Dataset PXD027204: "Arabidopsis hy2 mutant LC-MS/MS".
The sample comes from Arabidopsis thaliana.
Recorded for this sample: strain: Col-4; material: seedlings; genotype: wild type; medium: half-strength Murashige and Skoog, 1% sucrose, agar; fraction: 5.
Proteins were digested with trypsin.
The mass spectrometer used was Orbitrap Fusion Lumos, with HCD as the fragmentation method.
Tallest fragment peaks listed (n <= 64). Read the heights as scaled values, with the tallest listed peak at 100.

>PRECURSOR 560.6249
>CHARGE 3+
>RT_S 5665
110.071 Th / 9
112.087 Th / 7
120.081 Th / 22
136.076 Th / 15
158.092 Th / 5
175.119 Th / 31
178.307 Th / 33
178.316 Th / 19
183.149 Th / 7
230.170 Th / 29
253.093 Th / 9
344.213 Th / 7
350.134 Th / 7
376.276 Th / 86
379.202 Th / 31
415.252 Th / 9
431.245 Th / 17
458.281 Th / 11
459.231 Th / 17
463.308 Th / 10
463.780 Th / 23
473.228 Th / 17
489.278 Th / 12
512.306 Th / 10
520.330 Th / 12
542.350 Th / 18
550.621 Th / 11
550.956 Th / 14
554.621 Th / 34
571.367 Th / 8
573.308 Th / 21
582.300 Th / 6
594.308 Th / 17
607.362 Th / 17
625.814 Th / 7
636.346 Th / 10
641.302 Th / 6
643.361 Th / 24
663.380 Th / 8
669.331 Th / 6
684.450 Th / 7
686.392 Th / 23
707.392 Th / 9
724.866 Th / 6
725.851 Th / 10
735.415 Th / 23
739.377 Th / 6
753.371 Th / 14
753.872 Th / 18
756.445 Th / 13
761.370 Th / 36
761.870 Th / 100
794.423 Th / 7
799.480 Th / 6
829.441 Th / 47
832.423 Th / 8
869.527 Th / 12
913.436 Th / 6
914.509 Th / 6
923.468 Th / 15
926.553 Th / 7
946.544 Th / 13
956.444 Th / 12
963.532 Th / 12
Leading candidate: (tmt)-NSYLSEVFSIGGR and a sodium ion in place of a proton (+21.982 Da), position not fixed by the fragments (90%)
Precursor neutral mass: 1678.853 Da
Interpreted peaks:
R-NH3 immonium 112.087
F immonium 120.081
Y immonium 136.076
y1-NH3 158.092
y1 175.119
cleaved tag 230.170
b1 344.213
b2 431.245
y5 489.278
p-H2O+++ 554.621
b3 594.308
y6 636.346
b4 707.392
y7 735.415
b5 794.423
y9-NH3 956.444